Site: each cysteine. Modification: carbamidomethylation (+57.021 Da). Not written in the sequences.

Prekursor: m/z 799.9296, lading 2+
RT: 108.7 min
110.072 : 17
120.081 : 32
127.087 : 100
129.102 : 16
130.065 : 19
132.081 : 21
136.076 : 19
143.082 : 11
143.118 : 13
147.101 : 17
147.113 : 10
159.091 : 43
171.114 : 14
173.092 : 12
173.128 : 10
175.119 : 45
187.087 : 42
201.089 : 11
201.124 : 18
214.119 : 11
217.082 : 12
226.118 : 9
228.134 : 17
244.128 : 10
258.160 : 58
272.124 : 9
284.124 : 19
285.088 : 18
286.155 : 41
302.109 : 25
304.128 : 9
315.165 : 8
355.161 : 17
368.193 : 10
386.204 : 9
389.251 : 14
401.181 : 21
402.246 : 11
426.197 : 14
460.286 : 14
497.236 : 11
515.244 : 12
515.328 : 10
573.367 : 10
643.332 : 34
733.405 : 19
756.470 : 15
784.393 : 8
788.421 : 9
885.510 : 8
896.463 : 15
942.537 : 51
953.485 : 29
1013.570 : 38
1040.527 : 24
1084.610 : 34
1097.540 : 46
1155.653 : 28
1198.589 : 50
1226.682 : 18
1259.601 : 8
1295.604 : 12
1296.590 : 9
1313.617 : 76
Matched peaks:
175.119	y(1) +R
402.246	y(4) +GGL
515.328	y(5) +L
756.470	y(8) +AAV
885.510	y(9) +E
942.537	y(10) +G
1013.570	y(11) +A
1084.610	y(12) +A
1155.653	y(13) +A
1226.682	y(14) +A
201.089	b(2) +AE
515.244	b(6)
284.124	b(3)-H2O
355.161	b(4)-H2O
426.197	b(5)-H2O
497.236	b(6)-H2O
173.092	a(2)
214.119	int(AAA)
226.118	int(TAA-H2O)
228.134	int(LGG)
244.128	int(TAA)
272.124	int(EAA)
315.165	int(TAAA)
Candidate: AETAAAAAGEAAVLGGLR
ID confidence: 99%
Modified residues: none
Molecular formula: C67H115N21O24
Cleavages seen: 11 of 17
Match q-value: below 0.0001
Protein: Uncharacterized protein (CHLRE_18g749797v5, A0A2K3CNK3)
Position in protein: 392-409
Organism: Chlamydomonas reinhardtii

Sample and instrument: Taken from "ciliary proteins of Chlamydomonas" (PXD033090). Biological source: Chlamydomonas reinhardtii. The enzyme used for digestion was trypsin. Instrument: Q Exactive HF (fragmentation by HCD).